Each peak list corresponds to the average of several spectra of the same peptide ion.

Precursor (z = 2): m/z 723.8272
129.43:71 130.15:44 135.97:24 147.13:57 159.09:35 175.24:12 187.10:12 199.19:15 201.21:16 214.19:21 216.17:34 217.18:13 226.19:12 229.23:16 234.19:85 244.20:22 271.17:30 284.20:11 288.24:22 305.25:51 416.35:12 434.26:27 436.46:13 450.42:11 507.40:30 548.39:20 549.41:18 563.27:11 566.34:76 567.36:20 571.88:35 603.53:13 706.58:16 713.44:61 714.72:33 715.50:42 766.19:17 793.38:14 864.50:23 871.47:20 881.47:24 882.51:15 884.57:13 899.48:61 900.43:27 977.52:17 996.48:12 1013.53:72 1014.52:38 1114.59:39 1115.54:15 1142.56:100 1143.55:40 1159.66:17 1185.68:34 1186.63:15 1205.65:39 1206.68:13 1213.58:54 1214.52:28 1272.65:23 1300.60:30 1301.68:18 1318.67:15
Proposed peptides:
1. MRYDFWNEASK (99%)
Theoretical neutral mass: 1445.6398 Da
Order taken from the database: M1-R2
Ions assigned: y1-NH3 = 130.15, y1 = 147.13, imm(W) = 159.09, y2-H2O = 216.17, y2 = 234.19, b2-NH3 = 271.17, b2 = 288.24, y3 = 305.25, y4-H2O = 416.35, y4 or b3-NH3 = 434.26, b6++ = 450.42, b7++ = 507.40, y5 or b4-H2O = 548.39, b4 = 566.34, b4 isotope = 567.36, b8++ = 571.88, b5 = 713.44, prec-H2O++ = 714.72, y7-NH3 = 864.50, a6 = 871.47, y7 or b6-H2O = 881.47, b6 = 899.48, b6 isotope = 900.43, y8 = 996.48, b7 = 1013.53, b7 isotope = 1014.52, b8 = 1142.56, b8 isotope = 1143.55, y9 = 1159.66, b9 = 1213.58, b9 isotope = 1214.52, a10 = 1272.65, b10 = 1300.60, b10 isotope = 1301.68

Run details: Material from Zea mays was analysed. Fragmentation = HCD. Fragment tolerance: 0.5 m/z.